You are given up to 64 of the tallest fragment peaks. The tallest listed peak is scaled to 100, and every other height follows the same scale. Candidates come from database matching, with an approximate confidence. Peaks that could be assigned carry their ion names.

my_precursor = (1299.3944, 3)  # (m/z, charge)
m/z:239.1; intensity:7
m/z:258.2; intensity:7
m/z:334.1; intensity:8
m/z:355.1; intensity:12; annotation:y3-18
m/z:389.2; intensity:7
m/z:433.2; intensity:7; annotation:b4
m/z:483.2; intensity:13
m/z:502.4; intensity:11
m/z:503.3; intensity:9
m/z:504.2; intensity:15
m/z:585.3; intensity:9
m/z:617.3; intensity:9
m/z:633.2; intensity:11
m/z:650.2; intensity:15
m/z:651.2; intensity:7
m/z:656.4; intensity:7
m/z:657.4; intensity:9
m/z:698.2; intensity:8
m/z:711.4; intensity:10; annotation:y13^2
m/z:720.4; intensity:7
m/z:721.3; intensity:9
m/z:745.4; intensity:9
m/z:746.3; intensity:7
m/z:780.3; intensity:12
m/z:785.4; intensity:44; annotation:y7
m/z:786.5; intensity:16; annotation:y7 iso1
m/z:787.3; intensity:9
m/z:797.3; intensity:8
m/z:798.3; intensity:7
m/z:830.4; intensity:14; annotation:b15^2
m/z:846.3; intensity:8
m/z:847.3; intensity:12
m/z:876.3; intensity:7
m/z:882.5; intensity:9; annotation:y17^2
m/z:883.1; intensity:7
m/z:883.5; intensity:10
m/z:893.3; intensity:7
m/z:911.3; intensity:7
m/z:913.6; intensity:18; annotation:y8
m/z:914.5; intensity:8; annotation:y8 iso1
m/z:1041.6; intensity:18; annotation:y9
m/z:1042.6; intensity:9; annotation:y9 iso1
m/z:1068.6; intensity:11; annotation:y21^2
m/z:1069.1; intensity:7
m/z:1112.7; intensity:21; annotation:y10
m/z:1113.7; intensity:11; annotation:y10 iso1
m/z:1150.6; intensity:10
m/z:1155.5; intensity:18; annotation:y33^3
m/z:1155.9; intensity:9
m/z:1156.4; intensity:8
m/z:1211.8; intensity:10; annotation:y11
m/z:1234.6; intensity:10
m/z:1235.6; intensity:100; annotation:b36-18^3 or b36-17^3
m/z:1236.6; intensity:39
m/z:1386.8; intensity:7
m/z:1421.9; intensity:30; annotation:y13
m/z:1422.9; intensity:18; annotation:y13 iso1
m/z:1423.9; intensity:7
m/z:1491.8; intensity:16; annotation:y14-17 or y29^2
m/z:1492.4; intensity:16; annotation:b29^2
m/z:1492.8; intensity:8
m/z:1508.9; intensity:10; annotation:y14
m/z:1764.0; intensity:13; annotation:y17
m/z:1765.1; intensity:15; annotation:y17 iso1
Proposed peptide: VAFDPEQKPLHGVLKTPTSSPASSPLVAKKPLTTTPR
Reliability: 0.90
Not ruled out: none in contention
Formula: C176H291N47O52
Theoretical neutral mass: 3895.1571 Da
Error: +1.1 ppm
Bonds covered: 11 of 36
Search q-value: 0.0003
Taxon: Homo sapiens
Neutral mass: 3895.161 Da

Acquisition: Taxonomy: Homo sapiens. The sample: strain: HEK293A; material: cells; genotype: co-transfected NTD-RRP1B and CTD-PP1g split TurboID; treatment: biotin labeling; time: 4 h biotin labeling; extract: streptavidin affinity purification, on-bead digestion. Digestion enzyme: trypsin. For these measurements the instrument was LTQ Orbitrap and fragmentation was done by HCD. Expect fragment mass errors of up to 0.5 m/z.